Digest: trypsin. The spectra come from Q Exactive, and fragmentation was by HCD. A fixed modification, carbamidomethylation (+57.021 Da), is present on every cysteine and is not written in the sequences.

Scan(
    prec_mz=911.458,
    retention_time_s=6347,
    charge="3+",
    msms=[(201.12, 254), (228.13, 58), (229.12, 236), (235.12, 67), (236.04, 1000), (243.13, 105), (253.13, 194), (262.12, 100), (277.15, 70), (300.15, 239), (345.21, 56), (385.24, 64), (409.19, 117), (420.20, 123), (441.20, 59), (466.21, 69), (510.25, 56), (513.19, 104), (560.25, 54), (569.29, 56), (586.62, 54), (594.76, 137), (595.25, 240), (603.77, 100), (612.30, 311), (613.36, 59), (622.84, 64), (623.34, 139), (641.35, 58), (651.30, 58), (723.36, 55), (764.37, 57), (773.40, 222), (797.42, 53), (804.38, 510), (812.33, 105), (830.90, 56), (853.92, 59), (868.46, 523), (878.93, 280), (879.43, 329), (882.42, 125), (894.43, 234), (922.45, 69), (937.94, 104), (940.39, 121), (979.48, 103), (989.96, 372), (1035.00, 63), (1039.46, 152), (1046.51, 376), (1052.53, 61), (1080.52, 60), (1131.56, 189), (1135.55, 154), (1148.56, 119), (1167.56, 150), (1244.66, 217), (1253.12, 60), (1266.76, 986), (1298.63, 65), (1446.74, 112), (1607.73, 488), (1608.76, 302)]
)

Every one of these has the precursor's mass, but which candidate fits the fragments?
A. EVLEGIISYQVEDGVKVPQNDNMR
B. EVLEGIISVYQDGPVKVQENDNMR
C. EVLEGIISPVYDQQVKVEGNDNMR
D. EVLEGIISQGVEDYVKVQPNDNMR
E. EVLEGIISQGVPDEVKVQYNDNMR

Answer E: EVLEGIISQGVPDEVKVQYNDNMR. b and y ion matches: 6 for A, 6 for B, 6 for C, 10 for D and 14 for E.

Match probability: 99%
Peak labels:
m/z 420.20: y(3)
m/z 812.33: y(6)
m/z 940.39: y(7)
m/z 1039.46: y(8)
m/z 1167.56: y(9)
m/z 1607.73: y(13)
m/z 804.38: y(13)++
m/z 853.92: y(14)++
m/z 882.42: y(15)++
m/z 989.96: y(17)++
m/z 1046.51: y(18)++
m/z 1131.56: y(20)++
m/z 229.12: b(2)
m/z 641.35: b(6)
m/z 937.94: y(16)-NH3++
m/z 510.25: b(5)-H2O
m/z 623.34: b(6)-H2O
m/z 1148.56: b(21)-NH3++
m/z 201.12: a(2)
m/z 613.36: a(6)
m/z 300.15: int(LEG)
m/z 441.20: int(VPDE)